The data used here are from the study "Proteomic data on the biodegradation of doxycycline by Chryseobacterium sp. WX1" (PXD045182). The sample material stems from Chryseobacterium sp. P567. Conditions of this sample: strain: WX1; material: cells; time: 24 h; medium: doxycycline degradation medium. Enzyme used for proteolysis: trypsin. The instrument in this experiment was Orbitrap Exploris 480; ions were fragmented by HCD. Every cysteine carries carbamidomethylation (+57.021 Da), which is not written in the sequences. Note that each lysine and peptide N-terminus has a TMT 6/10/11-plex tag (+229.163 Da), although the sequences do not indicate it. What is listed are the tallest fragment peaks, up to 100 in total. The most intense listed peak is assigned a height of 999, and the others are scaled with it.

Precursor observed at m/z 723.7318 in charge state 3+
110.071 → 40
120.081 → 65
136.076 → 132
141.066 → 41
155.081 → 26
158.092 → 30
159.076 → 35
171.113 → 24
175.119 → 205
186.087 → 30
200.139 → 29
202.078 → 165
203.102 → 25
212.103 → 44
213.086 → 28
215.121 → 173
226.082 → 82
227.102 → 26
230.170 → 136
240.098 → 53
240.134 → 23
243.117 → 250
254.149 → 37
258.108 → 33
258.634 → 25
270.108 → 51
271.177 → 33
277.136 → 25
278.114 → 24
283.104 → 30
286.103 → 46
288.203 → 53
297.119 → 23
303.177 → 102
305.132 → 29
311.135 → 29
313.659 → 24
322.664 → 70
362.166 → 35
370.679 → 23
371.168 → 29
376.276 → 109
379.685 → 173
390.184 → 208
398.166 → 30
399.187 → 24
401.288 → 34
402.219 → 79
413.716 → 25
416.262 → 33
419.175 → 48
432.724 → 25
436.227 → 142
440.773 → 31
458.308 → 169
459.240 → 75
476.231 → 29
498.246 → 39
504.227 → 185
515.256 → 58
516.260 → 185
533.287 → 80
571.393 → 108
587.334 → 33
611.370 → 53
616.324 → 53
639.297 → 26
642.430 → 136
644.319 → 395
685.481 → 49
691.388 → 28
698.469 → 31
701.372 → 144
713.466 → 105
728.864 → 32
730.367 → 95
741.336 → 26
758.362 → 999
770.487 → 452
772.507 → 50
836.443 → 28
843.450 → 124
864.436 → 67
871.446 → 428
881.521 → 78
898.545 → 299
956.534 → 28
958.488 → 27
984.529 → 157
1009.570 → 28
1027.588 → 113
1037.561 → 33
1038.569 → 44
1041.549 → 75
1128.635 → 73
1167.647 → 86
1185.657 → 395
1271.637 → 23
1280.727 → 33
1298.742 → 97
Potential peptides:
1) GDGGQNLLGTEQGAALGLIR 0.99
Modified residues: only the fixed ones
Chemical formula: C89[13C]4H158N27[15N]O31
Theoretical neutral mass: 2168.1752 Da
Explained intensity: 61%
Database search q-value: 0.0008
Measured neutral mass: 2168.174 Da
Annotated peaks: 175.119 y1; 288.203 y2; 401.288 y3; 458.308 y4; 571.393 y5; 642.430 y6; 713.466 y7; 770.487 y8; 898.545 y9; 1027.588 y10; 1128.635 y11; 1185.657 y12; 1298.742 y13; 402.219 b2; 459.240 b3; 516.260 b4; 644.319 b5; 758.362 b6; 871.446 b7; 984.529 b8; 1041.549 b9; 1271.637 b11; 158.092 y1-NH3; 271.177 y2-NH3; 881.521 y9-NH3; 1009.570 y10-H2O; 1167.647 y12-H2O; 1280.727 y13-H2O; 498.246 b4-H2O; 741.336 b6-NH3; 616.324 a5; 730.367 a6; 843.450 a7; 956.534 a8; 141.066 internal GT-H2O; 159.076 internal GT; 171.113 internal LG; 186.087 internal GQ; 240.098 internal EQ-H2O; 258.108 internal EQ; 230.170 intact tag